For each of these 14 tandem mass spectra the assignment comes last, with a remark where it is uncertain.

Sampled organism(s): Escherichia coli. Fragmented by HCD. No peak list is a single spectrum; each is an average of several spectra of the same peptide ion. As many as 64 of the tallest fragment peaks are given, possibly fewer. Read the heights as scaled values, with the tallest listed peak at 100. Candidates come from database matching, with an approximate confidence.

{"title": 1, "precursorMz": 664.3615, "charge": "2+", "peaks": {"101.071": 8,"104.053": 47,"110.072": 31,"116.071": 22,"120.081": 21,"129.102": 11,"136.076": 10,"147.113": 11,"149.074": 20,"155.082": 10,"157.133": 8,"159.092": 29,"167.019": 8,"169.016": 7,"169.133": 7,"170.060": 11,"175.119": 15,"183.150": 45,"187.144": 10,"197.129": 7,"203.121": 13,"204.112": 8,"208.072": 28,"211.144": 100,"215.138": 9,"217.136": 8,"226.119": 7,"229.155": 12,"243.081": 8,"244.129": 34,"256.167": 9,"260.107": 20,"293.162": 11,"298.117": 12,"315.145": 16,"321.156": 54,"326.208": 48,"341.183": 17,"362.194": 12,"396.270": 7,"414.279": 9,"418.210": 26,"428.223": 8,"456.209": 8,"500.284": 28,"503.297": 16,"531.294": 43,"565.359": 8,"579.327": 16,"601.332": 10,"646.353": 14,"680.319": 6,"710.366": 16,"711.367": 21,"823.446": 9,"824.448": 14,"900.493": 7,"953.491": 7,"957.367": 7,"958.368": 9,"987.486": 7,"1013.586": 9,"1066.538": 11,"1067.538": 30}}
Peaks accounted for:
147.113 y1 +K
500.284 y4 +PQQ
601.332 y5 +T
900.493 y7 +WL
1013.586 y8 +L
315.145 b2 +WQ
428.223 b3 +L
129.102 y1-H2O
298.117 b2-NH3
710.366 b5-NH3
101.071 imm Q
159.092 imm W
Peptide: WQLWLTPQQK, probability 0.90
Elemental formula: C64H94N16O15
Residues whose order the peaks leave open: W1-Q2, W4-L5, P7-Q9

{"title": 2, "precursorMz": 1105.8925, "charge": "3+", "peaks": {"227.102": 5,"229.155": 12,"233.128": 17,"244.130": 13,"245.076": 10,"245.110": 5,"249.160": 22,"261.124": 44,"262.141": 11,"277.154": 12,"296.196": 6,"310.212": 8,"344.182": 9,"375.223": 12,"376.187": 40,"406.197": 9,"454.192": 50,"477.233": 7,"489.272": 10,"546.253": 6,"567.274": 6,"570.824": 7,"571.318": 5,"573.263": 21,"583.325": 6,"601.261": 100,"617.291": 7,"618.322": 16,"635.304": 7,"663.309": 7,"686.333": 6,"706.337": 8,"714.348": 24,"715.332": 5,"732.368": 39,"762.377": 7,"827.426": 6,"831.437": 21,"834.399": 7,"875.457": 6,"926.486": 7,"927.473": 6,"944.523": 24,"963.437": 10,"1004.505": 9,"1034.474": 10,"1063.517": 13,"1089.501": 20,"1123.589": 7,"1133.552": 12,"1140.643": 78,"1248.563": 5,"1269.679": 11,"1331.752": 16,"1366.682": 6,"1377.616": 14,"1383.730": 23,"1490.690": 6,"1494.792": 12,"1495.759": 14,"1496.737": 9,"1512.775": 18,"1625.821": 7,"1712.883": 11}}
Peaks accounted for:
262.141 y2 +DK
375.223 y3 +I
618.322 y5 +GW
732.368 y6 +N
831.437 y7 +V
944.523 y8 +L
1140.643 y10 +PV
570.824 y10^2
1269.679 y11 +E
1383.730 y12 +N
1512.775 y13 +E
1712.883 y15 +SL
277.154 b2 +YI
406.197 b3 +E
477.233 b4 +A
635.304 b6 +SA
706.337 b7 +A
834.399 b8 +Q
963.437 b9 +E
1034.474 b10 +A
1133.552 b11 +V
1248.563 b12 +D
1377.616 b13 +E
1490.690 b14 +L
244.130 y2-H2O
245.110 y2-NH3
714.348 y6-H2O
715.332 y6-NH3
1366.682 y12-NH3
1495.759 y13-NH3
546.253 b5-H2O
617.291 b6-H2O
249.160 a2
227.102 internal-EP
245.076 internal-DE
310.212 internal-PVL
571.318 y10^2 isotope
Peptide: YIEASAAQEAVDELLSLENEPVLVNGWIDK, probability 0.99
Elemental formula: C148H231N35O51
Residues whose order the peaks leave open: Y1-I2, S5-A6, S16-L17, P21-V22, G26-W27, D29-K30

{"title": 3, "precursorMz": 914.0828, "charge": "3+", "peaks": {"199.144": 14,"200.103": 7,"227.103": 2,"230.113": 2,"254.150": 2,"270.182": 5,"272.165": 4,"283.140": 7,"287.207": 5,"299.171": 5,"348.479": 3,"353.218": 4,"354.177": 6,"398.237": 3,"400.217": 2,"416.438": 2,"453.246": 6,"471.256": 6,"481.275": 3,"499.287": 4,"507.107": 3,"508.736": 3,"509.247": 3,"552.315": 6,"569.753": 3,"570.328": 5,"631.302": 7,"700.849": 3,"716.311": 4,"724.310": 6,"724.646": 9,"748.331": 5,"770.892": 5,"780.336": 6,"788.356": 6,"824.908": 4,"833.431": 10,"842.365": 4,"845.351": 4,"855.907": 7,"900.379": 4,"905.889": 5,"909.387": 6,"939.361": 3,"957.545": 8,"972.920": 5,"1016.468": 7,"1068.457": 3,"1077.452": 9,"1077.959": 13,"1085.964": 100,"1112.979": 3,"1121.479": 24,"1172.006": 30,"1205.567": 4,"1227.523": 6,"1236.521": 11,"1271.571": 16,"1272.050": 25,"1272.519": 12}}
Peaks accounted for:
631.302 y6
1016.468 y9 +NRD
508.736 y9^2
780.336 y14^2
972.920 y17^2 +QQE
1085.964 y19^2 +PE
1121.479 y20^2 +A
1172.006 y21^2 +T
1271.571 y23^2 +AQ
199.144 b2 +VV
270.182 b3 +A
398.237 b4 +Q
499.287 b5 +T
570.328 b6 +A
900.379 y16-NH3^2
1077.452 y19-NH3^2
1112.979 y20-NH3^2
1227.523 y22-NH3^2
481.275 b5-H2O
552.315 b6-H2O
200.103 internal-AQ
227.103 internal-PE
230.113 internal-QT
299.171 internal-VAQ
400.217 internal-VAQT
1077.959 y19-NH3^2 isotope
Peptide: VVAQTAPEQQEENNADNRDNGGMPR, probability 0.90
Elemental formula: C108H174N38O44S
Residues whose order the peaks leave open: P7-E8, Q9-E11, E12-D16, N17-D19, N20-R25

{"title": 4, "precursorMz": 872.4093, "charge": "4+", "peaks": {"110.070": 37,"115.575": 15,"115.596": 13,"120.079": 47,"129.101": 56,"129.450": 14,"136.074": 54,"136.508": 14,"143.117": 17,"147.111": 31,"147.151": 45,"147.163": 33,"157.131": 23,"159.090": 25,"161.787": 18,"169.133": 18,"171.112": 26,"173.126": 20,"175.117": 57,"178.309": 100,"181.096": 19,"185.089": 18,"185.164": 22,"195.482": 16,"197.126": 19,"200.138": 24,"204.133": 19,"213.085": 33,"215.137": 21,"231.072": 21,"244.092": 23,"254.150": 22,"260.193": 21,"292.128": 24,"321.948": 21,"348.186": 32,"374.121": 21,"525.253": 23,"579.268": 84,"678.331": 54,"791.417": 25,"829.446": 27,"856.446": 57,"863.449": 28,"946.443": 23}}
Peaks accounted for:
147.111 y1 +K
204.133 y2 +G
348.186 y4 +GS
579.268 y7 +GSS
678.331 y8 +V
791.417 y9 +I
292.128 b2 +YQ
946.443 b17^2
129.101 y1-H2O
244.092 internal-GEG
110.070 imm H
120.079 imm F
136.074 imm Y
Peptide: YQEGSVQTDVLHNVSFSVGEGEMMAIVGSSGSGK, probability 0.60

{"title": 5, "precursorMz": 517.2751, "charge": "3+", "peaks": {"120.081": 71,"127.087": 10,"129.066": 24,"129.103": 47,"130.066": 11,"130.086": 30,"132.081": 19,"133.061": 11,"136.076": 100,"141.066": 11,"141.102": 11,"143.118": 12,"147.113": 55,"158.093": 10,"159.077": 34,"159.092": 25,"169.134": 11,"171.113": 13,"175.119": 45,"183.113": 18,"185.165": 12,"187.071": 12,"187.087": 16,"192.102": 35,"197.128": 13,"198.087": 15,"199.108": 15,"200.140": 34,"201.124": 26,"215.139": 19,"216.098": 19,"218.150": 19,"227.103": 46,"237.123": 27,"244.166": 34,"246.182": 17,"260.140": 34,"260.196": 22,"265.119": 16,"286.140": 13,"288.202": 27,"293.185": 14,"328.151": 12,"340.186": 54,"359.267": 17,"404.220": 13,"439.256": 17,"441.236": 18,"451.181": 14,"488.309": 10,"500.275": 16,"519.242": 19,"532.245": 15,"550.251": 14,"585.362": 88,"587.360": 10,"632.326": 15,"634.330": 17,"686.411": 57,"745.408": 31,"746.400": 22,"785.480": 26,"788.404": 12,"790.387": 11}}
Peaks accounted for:
147.113 y1 +K
246.182 y2 +V
359.267 y3 +L
488.309 y4 +E
585.362 y5 +P
293.185 y5^2
686.411 y6 +T
785.480 y7 +V
265.119 b2 +YT
451.181 b4 +N(+0.98)A
550.251 b5 +V
129.103 y1-H2O
130.086 y1-NH3
532.245 b5-H2O
237.123 a2
286.140 internal-N(+0.98)AV
328.151 internal-TPE
340.186 internal-PEL
439.256 internal-PELV
441.236 internal-TPEL
136.076 imm Y
Peptide: YTN(+0.98)AVSQVTPELVK, probability 0.99
Elemental formula: C69H112N16O24
Residues whose order the peaks leave open: Y1-T2, N3-A4, S6-Q7

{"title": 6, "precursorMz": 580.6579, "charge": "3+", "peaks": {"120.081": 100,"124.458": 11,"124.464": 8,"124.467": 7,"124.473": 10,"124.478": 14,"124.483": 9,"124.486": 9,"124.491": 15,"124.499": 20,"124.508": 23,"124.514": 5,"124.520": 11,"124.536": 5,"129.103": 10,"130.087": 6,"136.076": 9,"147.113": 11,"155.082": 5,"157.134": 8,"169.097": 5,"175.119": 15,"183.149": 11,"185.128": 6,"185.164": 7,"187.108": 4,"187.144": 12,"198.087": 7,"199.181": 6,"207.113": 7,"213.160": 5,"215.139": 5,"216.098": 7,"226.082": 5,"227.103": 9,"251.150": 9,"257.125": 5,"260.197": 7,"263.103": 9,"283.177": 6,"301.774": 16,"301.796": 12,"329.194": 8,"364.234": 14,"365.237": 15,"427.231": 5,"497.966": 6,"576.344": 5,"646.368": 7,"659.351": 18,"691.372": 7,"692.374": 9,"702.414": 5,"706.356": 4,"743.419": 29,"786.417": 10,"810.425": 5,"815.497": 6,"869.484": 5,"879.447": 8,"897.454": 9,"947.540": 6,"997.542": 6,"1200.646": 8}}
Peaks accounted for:
175.119 y1 +R
329.194 y3 +PG
646.368 y6 +GFL
743.419 y7 +P
659.351 b5
869.484 b7 +PL
997.542 b8 +Q
120.081 imm F
136.076 imm Y
Peptide: YRPLEPLQPGFLPGR, probability 0.90
Elemental formula: C82H126N22O20
Residues whose order the peaks leave open: Y1-E5, P6-L7, G10-L12, P13-G14

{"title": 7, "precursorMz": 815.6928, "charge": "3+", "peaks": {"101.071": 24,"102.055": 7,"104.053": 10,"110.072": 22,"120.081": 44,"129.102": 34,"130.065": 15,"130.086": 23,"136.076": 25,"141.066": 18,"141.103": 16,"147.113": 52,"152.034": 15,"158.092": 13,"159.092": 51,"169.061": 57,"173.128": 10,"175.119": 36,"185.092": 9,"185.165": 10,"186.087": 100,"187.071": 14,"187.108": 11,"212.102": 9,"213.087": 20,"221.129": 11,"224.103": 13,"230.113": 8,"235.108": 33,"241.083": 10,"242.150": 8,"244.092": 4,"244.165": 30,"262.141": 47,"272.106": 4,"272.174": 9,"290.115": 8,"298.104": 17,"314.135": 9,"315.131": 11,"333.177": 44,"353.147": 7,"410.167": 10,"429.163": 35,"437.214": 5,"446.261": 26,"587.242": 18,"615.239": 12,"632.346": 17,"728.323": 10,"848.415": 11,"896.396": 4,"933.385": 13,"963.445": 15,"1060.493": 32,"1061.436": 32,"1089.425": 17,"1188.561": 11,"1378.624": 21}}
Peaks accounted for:
147.113 y1 +K
262.141 y2 +D
333.177 y3 +A
446.261 y4 +L
632.346 y5 +W
848.415 y7 +TD
963.445 y8 +D
1060.493 y9 +P
1188.561 y11 +GA
186.087 b2 +GQ
1089.425 b10
129.102 y1-H2O
130.086 y1-NH3
169.061 b2-NH3
158.092 a2
1061.436 a10
185.092 internal-PD-CO
187.071 internal-AD
212.102 internal-TQ-H2O
213.087 internal-PD
230.113 internal-TQ
235.108 internal-FS
272.106 internal-GMT-H2O
290.115 internal-GMT
314.135 internal-PDT
429.163 internal-PDTD
615.239 internal-PDTDW
728.323 internal-PDTDWL
101.071 imm Q
104.053 imm M
120.081 imm F
159.092 imm W
Peptide: GQEGMTFSTQPAGAPDTDWLADK, carrying a sodium ion in place of a proton (+21.982 Da) at an undetermined site, probability 0.99

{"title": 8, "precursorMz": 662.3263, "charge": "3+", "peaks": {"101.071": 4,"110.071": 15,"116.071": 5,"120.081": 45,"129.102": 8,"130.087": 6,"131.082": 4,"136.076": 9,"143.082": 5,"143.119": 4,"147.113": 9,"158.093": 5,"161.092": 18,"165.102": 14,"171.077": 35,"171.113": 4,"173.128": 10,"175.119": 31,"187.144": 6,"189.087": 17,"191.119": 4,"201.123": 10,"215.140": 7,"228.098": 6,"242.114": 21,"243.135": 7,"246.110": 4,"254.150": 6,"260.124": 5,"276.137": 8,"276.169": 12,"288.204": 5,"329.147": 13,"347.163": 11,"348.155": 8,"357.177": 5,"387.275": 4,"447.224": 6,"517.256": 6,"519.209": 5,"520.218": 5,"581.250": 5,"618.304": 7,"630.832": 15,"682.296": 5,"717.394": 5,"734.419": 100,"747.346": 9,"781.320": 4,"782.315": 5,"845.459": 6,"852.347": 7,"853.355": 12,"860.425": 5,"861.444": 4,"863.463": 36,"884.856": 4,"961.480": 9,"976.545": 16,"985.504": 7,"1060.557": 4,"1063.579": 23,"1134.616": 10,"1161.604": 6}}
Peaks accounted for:
175.119 y1 +R
288.204 y2 +L
387.275 y3 +V
734.419 y6 +PSY
863.463 y7 +E
976.545 y8 +L
1063.579 y9 +S
1134.616 y10 +A
171.113 b2 +AV
158.093 y1-NH3
717.394 y6-NH3
845.459 y7-H2O
143.119 a2
228.098 internal-SAS-H2O
242.114 internal-TSA-H2O
246.110 internal-SAS
260.124 internal-TSA
348.155 internal-PSY
447.224 internal-PSYV
136.076 imm Y
Peptide: AVSSGSACTSASLEPSYVLR, probability 0.90
Elemental formula: C83H137N23O31S
Residues whose order the peaks leave open: A1-V2, S3-S10, P15-Y17

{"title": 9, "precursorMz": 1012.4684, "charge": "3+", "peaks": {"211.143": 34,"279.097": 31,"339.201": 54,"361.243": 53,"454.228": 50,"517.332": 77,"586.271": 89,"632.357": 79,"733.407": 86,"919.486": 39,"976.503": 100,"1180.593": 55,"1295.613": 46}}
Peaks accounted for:
361.243 y3 +TLK
517.332 y5 +GV
632.357 y6 +N(+0.98)
733.407 y7 +T
919.486 y8 +W
976.503 y9 +G
1180.593 y11 +GF
1295.613 y12 +D
279.097 b2 +YD
211.143 internal-PL
339.201 internal-PLQ
454.228 internal-PLQD
Peptide: YDVSTTGTGGGGGEYPLQDGFGWTN(+0.98)GVTLK, probability 0.90
Elemental formula: C134H195N33O48
Residues whose order the peaks leave open: Y1-D2, V3-Q18, G20-F21, G26-V27, T28-K30

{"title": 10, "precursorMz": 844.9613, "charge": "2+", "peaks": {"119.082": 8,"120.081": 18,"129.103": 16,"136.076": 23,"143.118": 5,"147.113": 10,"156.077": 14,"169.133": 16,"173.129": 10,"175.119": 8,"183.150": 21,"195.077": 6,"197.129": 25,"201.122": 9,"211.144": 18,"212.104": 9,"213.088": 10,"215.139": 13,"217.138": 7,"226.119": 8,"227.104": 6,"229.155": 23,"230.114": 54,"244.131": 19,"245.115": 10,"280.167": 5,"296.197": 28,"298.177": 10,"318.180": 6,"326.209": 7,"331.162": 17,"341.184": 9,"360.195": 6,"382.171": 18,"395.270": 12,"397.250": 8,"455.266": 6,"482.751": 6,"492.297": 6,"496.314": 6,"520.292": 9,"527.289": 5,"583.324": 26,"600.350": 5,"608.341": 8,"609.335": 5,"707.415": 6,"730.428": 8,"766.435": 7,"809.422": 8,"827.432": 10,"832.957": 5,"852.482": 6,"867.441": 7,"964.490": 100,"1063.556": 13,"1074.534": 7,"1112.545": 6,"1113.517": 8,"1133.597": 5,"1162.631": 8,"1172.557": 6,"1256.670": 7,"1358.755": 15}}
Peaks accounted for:
147.113 y1 +K
318.180 y3 +GN
1074.534 b10
129.103 y1-H2O
244.131 y2-NH3
136.076 imm Y
Peptide: YRPVADAVAMLLAGNK, probability 0.60

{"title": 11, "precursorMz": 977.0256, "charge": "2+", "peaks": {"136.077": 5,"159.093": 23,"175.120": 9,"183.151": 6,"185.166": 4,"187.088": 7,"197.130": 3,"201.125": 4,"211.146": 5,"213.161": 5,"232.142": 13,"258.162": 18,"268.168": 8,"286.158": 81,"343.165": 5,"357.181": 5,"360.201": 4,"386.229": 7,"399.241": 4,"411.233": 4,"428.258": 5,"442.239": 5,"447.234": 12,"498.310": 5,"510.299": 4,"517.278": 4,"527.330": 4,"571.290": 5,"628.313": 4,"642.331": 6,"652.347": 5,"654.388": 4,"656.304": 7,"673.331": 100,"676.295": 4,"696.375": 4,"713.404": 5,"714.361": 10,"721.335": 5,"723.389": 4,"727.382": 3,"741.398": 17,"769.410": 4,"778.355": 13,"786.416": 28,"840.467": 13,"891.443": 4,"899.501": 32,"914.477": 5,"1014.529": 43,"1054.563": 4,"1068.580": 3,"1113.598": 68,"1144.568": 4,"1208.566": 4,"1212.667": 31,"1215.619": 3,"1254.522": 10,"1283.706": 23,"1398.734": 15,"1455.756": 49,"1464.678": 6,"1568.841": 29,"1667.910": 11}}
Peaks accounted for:
175.120 y1 +R
232.142 y2 +G
360.201 y3 +Q
447.234 y4 +S
673.331 y6 +PE
786.416 y7 +L
899.501 y8 +L
1014.529 y9 +D
1113.598 y10 +V
1212.667 y11 +V
1283.706 y12 +A
1398.734 y13 +D
1455.756 y14 +G
1568.841 y15 +L
1667.910 y16 +V
286.158 b2 +VW
498.310 b4 +VL
741.398 b7 +GDA
840.467 b8 +V
1054.563 b10 +VD
656.304 y6-NH3
652.347 b6-H2O
723.389 b7-H2O
258.162 a2
713.404 a7
183.151 internal-LP-CO
185.166 internal-VL-CO
211.146 internal-LP
213.161 internal-VL
343.165 internal-GDAV
357.181 internal-LGDA
399.241 internal-WVL
159.093 imm W
Peptide: VWVLGDAVVDLLPESQGR, probability 0.99
Elemental formula: C88H141N23O27
Residues whose order the peaks leave open: V1-W2, P13-E14

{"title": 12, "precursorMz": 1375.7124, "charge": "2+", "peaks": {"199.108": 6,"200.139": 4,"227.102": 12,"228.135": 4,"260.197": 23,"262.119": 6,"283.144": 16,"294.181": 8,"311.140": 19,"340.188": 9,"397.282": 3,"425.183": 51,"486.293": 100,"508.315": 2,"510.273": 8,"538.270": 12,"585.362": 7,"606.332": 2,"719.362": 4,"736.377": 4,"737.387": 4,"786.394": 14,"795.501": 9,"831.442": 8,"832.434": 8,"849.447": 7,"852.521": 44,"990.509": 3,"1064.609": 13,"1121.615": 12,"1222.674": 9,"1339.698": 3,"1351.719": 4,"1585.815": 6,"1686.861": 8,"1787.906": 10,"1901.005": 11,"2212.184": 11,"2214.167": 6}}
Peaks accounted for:
260.197 y2 +LK
486.293 y4 +PE
585.362 y5 +V
795.501 y7 +PL
852.521 y8 +G
1121.615 y11 +GPN(+0.98)
1222.674 y12 +T
1351.719 y13 +E
1585.815 y15 +SF
1787.906 y17 +TT
1901.005 y18 +L
2212.184 y21 +PTI
311.140 b2 +YF
832.434 b7-H2O
283.144 a2
199.108 internal-PT
227.102 internal-PE
340.188 internal-PEL
Peptide: YFN(+0.98)LPTILTTSFETGPN(+0.98)GPLVPELK, probability 0.99
Elemental formula: C129H196N26O40
Residues whose order the peaks leave open: Y1-F2, N3-L4, P5-I7, S11-F12, G15-N17, P19-L20, P22-E23, L24-K25

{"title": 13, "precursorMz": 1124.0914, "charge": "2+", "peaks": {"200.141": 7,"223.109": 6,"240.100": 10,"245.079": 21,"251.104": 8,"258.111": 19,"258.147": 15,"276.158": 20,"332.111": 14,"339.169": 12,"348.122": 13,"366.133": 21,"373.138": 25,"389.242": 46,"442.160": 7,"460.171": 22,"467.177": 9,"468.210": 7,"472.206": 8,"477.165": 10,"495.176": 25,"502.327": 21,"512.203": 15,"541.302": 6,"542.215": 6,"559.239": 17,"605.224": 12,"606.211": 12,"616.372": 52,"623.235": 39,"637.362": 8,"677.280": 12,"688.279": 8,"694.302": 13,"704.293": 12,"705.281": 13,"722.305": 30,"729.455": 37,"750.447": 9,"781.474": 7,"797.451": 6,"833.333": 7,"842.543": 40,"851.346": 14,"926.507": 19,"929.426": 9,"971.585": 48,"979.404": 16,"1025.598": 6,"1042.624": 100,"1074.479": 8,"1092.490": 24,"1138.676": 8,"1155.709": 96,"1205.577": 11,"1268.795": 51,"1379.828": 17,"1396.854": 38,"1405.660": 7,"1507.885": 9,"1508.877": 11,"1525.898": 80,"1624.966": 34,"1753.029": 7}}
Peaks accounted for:
276.158 y2 +EK
389.242 y3 +L
502.327 y4 +I
616.372 y5 +N
729.455 y6 +L
842.543 y7 +L
971.585 y8 +E
1042.624 y9 +A
1155.709 y10 +L
1268.795 y11 +L
1396.854 y12 +Q
1525.898 y13 +E
1624.966 y14 +V
1753.029 y15 +Q
251.104 b2 +YS
366.133 b3 +D
495.176 b4 +E
623.235 b5 +Q
722.305 b6 +V
851.346 b7 +E
979.404 b8 +Q
1092.490 b9 +L
1205.577 b10 +L
1405.660 b12 +AE
258.147 y2-H2O
1025.598 y9-NH3
1138.676 y10-NH3
1379.828 y12-NH3
1507.885 y13-H2O
1508.877 y13-NH3
348.122 b3-H2O
477.165 b4-H2O
605.224 b5-H2O
606.211 b5-NH3
704.293 b6-H2O
705.281 b6-NH3
833.333 b7-H2O
1074.479 b9-H2O
223.109 a2
467.177 a4
694.302 a6
240.100 internal-EQ-H2O
245.079 internal-DE
258.111 internal-EQ
332.111 internal-SDE
373.138 internal-DEQ
460.171 internal-SDEQ
472.206 internal-DEQV
Peptide: YSDEQVEQLLAELLNILEK, probability 0.99
Elemental formula: C100H163N23O35
Residues whose order the peaks leave open: Y1-S2, E18-K19

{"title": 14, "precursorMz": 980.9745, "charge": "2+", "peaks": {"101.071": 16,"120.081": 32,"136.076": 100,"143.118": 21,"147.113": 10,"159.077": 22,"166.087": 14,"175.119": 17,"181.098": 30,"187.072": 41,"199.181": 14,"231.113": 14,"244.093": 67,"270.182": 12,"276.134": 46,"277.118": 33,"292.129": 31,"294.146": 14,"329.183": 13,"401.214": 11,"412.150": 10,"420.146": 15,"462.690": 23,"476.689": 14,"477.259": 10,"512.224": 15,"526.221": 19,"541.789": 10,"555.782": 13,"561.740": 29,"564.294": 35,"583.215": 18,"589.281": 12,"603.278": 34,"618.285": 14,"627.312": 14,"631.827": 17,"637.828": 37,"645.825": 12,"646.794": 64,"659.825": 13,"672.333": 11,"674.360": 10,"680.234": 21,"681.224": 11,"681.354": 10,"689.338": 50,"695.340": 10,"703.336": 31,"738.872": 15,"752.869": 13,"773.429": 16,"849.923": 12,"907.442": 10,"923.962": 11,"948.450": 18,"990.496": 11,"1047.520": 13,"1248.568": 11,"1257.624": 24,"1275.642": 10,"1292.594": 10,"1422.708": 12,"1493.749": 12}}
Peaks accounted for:
948.450 y8
1047.520 y9 +V
187.072 b2 +DA
244.093 b3 +G
1257.624 y11-NH3
159.077 a2
270.182 internal-GLV
329.183 internal-INT
101.071 imm Q
120.081 imm F
136.076 imm Y
Peptide: DAGINTDNIVALGLVYQF, carrying a potassium ion in place of a proton (+37.956 Da) at an undetermined site, probability 0.60; alternatively IYTFGPTFRAENSNTSR, probability 0.05